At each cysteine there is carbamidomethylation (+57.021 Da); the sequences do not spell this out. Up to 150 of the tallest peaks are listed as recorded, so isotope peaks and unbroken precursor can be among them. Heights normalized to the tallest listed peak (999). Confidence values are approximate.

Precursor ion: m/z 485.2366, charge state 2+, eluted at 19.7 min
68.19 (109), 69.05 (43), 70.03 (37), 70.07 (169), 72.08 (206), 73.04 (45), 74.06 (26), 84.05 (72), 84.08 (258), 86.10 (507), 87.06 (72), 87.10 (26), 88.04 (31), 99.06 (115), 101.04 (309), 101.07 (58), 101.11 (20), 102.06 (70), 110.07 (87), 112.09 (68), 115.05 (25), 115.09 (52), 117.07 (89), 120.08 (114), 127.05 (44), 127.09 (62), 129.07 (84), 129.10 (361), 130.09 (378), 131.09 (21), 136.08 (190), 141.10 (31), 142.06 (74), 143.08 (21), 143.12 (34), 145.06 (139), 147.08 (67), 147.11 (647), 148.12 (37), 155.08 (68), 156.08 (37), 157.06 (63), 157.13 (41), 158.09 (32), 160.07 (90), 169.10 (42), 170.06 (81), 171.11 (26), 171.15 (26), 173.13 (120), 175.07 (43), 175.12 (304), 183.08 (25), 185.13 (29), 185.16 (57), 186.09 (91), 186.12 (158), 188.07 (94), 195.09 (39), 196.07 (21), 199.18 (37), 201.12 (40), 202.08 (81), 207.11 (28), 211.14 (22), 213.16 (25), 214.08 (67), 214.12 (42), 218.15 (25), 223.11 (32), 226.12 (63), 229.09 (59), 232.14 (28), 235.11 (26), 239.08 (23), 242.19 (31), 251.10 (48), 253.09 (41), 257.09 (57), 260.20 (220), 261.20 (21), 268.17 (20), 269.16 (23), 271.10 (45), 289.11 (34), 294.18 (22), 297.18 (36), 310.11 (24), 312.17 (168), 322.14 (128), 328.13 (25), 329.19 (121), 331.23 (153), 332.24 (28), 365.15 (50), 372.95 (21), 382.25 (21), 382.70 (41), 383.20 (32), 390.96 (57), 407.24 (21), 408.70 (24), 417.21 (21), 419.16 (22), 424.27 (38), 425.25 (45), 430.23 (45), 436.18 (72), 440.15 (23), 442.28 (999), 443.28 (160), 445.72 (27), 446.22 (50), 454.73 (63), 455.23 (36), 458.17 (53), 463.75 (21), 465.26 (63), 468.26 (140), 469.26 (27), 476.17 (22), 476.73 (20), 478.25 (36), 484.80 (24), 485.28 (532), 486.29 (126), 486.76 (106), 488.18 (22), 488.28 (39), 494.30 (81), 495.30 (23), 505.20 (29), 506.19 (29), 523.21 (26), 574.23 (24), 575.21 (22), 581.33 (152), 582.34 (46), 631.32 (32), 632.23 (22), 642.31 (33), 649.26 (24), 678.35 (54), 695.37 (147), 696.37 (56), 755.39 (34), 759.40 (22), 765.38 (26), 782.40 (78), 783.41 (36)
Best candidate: [Carbamyl]-GSSNSYAIK
Probability: 99%
Mods: carbamylation on the N-terminus
Molecular formula: C40H64N12O16
Explained intensity: 39%
Cleavages seen: 8 of 8
Protein: Small ribosomal subunit protein uS7 (RPS5, P46782)
Observed mass: 968.459 Da
Order not fixed by the main ion series: none
Fragment ions:
mz,ion
73.04,a1
84.08,imm. K-17
86.10,imm. L/I
87.06,imm. N
87.10,imm. L/I iso1
101.04,b1
101.11,imm. K
129.10,y1-18
130.09,y1-17
131.09,y1-17 iso1
136.08,imm. Y
147.11,y1
148.12,y1 iso1
160.07,a2
170.06,b2-18
188.07,b2
242.19,y2-18
257.09,b3-18
260.20,y2
261.20,y2 iso1
271.10,internal SSN-18
289.11,internal SSN
322.14,internal SYA
331.23,y3
332.24,y3 iso1
365.15,internal NSY
382.70,y7-18^2
383.20,y7-18^2 iso1
436.18,internal NSYA
458.17,b5-18
476.17,b5
494.30,y4
495.30,y4 iso1
581.33,y5
582.34,y5 iso1
678.35,y6-17
695.37,y6
696.37,y6 iso1
765.38,y7-17
782.40,y7

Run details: Taxonomy: Homo sapiens. Sample conditions: material: lung tissue; clinical group: lung squamous cell carcinoma tumor; method: label-free LC-MS/MS, Q Exactive, basic reversed-phase fractionation; fraction: bRPLC fraction 11. The proteins underwent trypsin digestion. Which fragmentation method? HCD.